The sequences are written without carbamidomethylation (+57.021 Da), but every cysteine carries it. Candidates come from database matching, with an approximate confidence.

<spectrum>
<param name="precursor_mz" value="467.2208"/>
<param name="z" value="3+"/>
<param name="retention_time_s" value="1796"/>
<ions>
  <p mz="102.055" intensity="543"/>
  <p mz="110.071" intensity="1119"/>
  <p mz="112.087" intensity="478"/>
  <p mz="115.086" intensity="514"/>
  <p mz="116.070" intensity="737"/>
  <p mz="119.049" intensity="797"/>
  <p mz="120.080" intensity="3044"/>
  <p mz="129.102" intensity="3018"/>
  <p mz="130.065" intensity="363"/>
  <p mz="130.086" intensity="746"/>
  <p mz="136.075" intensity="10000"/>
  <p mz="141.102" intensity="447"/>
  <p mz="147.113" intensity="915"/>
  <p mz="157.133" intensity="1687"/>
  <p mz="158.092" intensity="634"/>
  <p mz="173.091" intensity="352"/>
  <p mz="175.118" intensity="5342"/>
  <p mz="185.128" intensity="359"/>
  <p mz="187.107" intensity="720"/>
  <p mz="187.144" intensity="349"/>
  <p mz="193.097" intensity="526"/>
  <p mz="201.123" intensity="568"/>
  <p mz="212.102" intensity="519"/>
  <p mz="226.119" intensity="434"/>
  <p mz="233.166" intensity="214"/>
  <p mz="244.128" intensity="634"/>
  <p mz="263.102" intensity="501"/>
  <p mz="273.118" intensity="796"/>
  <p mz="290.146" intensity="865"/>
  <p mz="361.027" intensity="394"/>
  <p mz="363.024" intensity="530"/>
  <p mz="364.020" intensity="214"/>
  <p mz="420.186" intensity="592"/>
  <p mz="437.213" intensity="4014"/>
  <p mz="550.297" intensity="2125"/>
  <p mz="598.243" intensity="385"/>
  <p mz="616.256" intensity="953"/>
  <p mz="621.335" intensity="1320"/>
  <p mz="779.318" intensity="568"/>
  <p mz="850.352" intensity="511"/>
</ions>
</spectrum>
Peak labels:
175.118 → y1
290.146 → y2
437.213 → y3
550.297 → y4
621.335 → y5
244.128 → b2
616.256 → b6
779.318 → b7
850.352 → b8
158.092 → y1-NH3
273.118 → y2-NH3
420.186 → y3-NH3
226.119 → b2-H2O
598.243 → b6-H2O
157.133 → int AI-CO
185.128 → int AI
263.102 → int FD
102.055 → immonium E
112.087 → immonium R-NH3
120.080 → immonium F
136.075 → immonium Y
Ranking:
1) KDDEAGYAIFDR	99%
PTMs: none
Monoisotopic mass: 1398.6416 Da
Precursor error: -0.7 ppm
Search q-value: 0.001
Neutral mass: 1398.641 Da

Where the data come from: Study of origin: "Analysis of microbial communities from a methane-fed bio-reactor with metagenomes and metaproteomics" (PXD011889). Recorded for this sample: organism: bioreactor microbial community (Methylocystis, Pseudoxanthomonas, Meiothermus); treatment: methane with selenate as electron acceptor. The peptides result from digestion with trypsin. These are HCD spectra acquired on Q Exactive Plus.